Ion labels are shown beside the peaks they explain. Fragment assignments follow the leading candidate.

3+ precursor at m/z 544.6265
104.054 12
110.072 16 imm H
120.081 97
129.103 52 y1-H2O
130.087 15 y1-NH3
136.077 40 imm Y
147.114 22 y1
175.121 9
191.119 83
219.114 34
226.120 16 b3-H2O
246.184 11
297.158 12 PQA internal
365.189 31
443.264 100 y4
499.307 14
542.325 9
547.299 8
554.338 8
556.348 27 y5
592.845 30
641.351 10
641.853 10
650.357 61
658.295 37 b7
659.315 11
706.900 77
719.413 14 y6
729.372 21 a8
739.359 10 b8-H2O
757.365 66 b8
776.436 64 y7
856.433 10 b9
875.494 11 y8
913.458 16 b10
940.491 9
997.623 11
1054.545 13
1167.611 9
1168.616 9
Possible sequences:
  GSVHGYGVVGYLPQAK	0.90
Modified residues: none
Elemental formula: C75H114N20O21
Backbone bonds with an ion: 7 of 15
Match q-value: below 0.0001
Protein match: GTP cyclohydrolase 1 type 2 homolog (DEACI_4038, A0A8S0Y4T4)
Protein positions: 245-260
Organism: Acididesulfobacillus acetoxydans
Precursor neutral mass: 1630.858 Da
Residues the ladder does not order: G1-G7, P13-A15

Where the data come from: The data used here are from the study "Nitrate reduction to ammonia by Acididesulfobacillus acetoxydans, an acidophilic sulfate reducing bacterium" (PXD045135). The analysed material came from Acididesulfobacillus acetoxydans. Experimental condition: strain: DSM 29876; material: cells; medium: anoxic basal medium with glycerol and yeast extract; time: mid-exponential phase; treatment: sulfate as electron acceptor (20 mM sulfate). Proteolysis: trypsin. Precursors were fragmented using HCD; instrument: Orbitrap Exploris 480.